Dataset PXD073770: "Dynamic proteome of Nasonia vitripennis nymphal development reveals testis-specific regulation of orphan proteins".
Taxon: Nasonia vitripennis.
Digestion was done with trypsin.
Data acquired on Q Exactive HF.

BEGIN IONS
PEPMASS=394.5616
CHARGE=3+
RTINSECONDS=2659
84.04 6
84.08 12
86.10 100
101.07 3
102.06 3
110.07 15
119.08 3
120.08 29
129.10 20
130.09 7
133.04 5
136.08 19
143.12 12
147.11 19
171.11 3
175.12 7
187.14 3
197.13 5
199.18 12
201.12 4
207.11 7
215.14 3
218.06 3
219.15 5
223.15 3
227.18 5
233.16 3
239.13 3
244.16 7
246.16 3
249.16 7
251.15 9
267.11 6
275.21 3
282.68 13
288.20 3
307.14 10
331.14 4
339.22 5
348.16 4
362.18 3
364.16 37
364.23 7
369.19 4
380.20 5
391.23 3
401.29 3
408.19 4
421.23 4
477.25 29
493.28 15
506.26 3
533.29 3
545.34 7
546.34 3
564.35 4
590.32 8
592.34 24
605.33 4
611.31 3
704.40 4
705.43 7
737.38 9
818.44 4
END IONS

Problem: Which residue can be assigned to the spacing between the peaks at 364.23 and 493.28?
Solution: Measured gap 129.05 versus residue mass 129.04: a match to glutamate (E).

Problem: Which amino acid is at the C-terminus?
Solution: K, lysine.

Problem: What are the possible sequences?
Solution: LLHEVLLGC[+57.0215]K
ID confidence: very high

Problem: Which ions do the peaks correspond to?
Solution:
* 147.11 = y1
* 307.14 = y2
* 364.16 = y3
* 477.25 = y4
* 239.13 = y4(2+)
* 818.44 = y7
* 227.18 = b2
* 364.23 = b3
* 493.28 = b4
* 592.34 = b5
* 705.43 = b6
* 129.10 = y1-18
* 130.09 = y1-17
* 199.18 = a2
* 564.35 = a5
* 143.12 = LG-28 internal
* 171.11 = LG internal
* 218.06 = GC[+57.0215] internal
* 223.15 = LH-28 internal
* 251.15 = LH internal
* 267.11 = HE internal
* 331.14 = LGC[+57.0215] internal
* 84.04 = immonium E-18
* 84.08 = immonium K-17
* 86.10 = immonium L/I
* 102.06 = immonium E
* 110.07 = immonium H
* 133.04 = immonium C(cam)

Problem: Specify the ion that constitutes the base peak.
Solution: That peak, m/z 86.10, is immonium L/I: the immonium ion of leucine or isoleucine.

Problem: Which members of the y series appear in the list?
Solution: y1, y2, y3, y4 and y7.

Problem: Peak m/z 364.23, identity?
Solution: Peak at m/z 364.23, assigned b3: the first 3 residues (LLH), charge 1+.